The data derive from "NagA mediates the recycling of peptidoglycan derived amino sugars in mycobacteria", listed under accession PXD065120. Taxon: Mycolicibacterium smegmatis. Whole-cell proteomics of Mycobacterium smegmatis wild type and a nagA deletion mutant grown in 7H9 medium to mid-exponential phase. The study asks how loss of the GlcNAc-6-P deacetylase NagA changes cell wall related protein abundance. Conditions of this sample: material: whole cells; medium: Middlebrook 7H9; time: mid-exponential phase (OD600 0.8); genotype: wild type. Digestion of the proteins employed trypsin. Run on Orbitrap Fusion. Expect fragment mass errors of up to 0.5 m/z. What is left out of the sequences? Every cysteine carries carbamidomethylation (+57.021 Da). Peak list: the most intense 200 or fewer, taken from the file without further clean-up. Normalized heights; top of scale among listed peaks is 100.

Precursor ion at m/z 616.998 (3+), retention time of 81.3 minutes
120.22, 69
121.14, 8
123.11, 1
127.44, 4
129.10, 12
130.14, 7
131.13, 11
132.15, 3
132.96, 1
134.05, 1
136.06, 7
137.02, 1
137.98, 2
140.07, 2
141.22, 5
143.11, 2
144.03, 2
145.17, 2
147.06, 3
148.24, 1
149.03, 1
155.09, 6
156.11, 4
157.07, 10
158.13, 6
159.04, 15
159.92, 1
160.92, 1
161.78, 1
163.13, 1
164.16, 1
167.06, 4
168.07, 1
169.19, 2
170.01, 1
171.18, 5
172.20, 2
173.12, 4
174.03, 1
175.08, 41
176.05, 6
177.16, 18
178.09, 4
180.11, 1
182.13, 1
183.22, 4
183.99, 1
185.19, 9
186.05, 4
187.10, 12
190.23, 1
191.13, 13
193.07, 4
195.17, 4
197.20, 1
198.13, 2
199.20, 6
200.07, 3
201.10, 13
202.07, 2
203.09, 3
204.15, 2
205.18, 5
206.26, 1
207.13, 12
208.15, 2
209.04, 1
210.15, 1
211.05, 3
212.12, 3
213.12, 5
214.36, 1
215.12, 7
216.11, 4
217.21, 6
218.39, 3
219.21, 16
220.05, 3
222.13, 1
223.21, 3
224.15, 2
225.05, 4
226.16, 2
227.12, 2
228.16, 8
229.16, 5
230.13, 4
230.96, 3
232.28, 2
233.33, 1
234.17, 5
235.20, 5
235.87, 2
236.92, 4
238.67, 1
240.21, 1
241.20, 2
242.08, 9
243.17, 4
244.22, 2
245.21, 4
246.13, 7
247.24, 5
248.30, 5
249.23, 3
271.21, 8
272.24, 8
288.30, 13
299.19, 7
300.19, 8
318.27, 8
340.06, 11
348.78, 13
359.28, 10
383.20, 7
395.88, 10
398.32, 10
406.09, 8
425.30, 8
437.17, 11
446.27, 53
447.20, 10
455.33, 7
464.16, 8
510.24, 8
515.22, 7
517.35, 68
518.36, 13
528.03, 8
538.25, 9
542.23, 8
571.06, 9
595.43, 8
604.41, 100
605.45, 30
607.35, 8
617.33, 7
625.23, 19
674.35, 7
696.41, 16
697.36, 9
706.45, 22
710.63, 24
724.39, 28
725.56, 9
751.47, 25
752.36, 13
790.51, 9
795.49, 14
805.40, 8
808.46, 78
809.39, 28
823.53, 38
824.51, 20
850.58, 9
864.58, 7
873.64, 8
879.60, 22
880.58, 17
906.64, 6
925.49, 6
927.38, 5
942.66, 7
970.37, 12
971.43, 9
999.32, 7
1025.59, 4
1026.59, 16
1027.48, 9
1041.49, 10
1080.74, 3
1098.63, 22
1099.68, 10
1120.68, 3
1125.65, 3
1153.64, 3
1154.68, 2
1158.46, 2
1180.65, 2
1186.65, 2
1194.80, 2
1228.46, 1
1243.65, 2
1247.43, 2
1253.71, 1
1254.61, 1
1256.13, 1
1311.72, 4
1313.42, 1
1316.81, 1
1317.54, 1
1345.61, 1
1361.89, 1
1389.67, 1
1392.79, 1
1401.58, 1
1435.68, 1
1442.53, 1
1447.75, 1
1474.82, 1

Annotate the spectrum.
175.08 [y1 +R], 288.30 [y2 +L], 359.28 [y3 +A], 446.27 [y4 +S], 517.35 [y5 +A], 604.41 [y6 +S], 751.47 [y7 +F], 808.46 [y8 +G], 879.60 [y9 +A], 1026.59 [y10 +F], 1125.65 [y11 +V], 1311.72 [y13 +SV], 171.18 [b2 +LG], 538.25 [b5 +VMH], 625.23 [b6 +S], 724.39 [b7 +V], 823.53 [b8 +V], 1041.49 [b10 +FA], 1098.63 [b11 +G], 157.07 [y1-H2O], 271.21 [y2-NH3], 607.35 [b6-H2O], 706.45 [b7-H2O], 143.11 [a2], 696.41 [a7], 795.49 [a8], 790.51 [y15²⁺ or y8-H2O], 120.22 [imm(F)], 447.20 [y4 M+1], 518.36 [y5 M+1], 605.45 [y6 M+1], 725.56 [b7 M+1], 752.36 [y7 M+1], 809.39 [y8 M+1], 824.51 [b8 M+1], 1027.48 [y10 M+1], 1099.68 [b11 M+1]

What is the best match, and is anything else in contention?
{"LGVMHSVVFAGFSASALR": 0.99}

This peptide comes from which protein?
Acetyl-coenzyme A synthetase (acsA, A0R5G1), residues 444 to 461.

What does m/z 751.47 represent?
The peak at m/z 751.47 is assigned to y7, which represents the last 7 residues (FSASALR), charge 1+.